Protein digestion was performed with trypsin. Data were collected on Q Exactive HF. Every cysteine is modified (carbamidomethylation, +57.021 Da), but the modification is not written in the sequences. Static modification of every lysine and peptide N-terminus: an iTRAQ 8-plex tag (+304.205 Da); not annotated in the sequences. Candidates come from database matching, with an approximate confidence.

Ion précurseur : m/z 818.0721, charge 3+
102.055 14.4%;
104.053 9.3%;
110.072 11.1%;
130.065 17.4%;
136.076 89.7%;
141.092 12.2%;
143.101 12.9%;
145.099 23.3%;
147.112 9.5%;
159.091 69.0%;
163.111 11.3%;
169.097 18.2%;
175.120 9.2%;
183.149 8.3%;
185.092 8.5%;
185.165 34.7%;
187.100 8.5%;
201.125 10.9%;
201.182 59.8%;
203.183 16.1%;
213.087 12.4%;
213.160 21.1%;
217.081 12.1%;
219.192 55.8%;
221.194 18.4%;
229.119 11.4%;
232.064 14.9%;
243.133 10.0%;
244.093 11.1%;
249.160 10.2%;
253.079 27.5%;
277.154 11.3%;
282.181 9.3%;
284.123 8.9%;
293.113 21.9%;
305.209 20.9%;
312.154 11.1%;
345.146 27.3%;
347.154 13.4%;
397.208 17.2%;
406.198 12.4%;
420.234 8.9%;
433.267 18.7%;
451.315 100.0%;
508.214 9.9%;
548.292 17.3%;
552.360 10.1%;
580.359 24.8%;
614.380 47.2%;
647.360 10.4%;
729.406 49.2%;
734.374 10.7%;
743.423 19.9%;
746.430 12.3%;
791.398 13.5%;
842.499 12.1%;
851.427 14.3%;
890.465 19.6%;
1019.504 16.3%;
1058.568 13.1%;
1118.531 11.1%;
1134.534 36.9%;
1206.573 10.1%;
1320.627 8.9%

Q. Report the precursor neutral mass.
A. That works out to 2451.194 Da: (m/z − 1.00728) × 3.

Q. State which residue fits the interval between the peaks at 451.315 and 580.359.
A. The gap equals 129.044 and corresponds to glutamate (E), which has a residue mass of 129.043.

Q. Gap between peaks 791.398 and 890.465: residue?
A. The gap is 99.067, which matches valine (V), residue mass 99.068.

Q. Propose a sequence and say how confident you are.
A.
- QDWGVEDWLEM(+15.99)YEK, 99%

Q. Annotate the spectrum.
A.
102.055: Imm-E
104.053: Imm-M
136.076: Imm-Y
159.091: Imm-W
305.209: whole tag
433.267: b1
451.315: y1
548.292: b2
580.359: y2
734.374: b3
743.423: y3
791.398: b4
890.465: b5
1019.504: b6
1134.534: b7